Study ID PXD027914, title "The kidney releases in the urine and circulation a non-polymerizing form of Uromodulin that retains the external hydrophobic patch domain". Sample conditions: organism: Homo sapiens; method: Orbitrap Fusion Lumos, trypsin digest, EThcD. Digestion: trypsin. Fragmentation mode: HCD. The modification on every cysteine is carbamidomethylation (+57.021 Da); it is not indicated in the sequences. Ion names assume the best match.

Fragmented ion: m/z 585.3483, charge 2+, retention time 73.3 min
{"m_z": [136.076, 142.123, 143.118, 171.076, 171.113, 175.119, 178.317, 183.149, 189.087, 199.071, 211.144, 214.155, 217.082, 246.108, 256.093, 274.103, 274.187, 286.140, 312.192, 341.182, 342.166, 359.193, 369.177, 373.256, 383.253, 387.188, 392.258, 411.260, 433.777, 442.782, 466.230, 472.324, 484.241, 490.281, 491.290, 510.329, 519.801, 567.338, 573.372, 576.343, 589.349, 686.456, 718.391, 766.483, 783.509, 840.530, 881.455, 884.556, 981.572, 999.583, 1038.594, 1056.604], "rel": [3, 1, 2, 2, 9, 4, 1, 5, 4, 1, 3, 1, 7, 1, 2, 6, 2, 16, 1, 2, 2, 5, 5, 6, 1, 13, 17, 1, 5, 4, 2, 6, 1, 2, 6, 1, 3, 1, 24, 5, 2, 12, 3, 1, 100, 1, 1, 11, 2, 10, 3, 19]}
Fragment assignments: 175.119: y1 +R, 274.187: y2 +V, 373.256: y3 +V, 472.324: y4 +V, 573.372: y5 +T, 686.456: y6 +I, 783.509: y7 +P, 392.258: y7²⁺, 884.556: y8 +T, 442.782: y8²⁺, 999.583: y9 +D, 1056.604: y10 +G, 171.113: b2 +LG, 286.140: b3 +D, 387.188: b4 +T, 484.241: b5 +P, 766.483: y7-NH3, 383.253: y7-H2O²⁺, 433.777: y8-H2O²⁺, 981.572: y9-H2O, 491.290: y9-H2O²⁺, 1038.594: y10-H2O, 519.801: y10-H2O²⁺, 369.177: b4-H2O, 466.230: b5-H2O, 143.118: a2, 359.193: a4, 576.343: precursor-H2O²⁺, 183.149: int(PI-CO), 189.087: int(DT-CO), 199.071: int(DT-H2O), 211.144: int(PI), 217.082: int(DT), 256.093: int(GDT-H2O), 274.103: int(GDT), 312.192: int(TPI), 411.260: int(PITV), 510.329: int(PITVV)
Shortlist:
1. LGDTPITVVVR (0.99)
Calculated mass: 1168.6816 Da | Precursor mass error: +0.4 ppm | Cleavages seen: 10 of 10 | Observed mass: 1168.682 Da | Residues the ladder does not order: none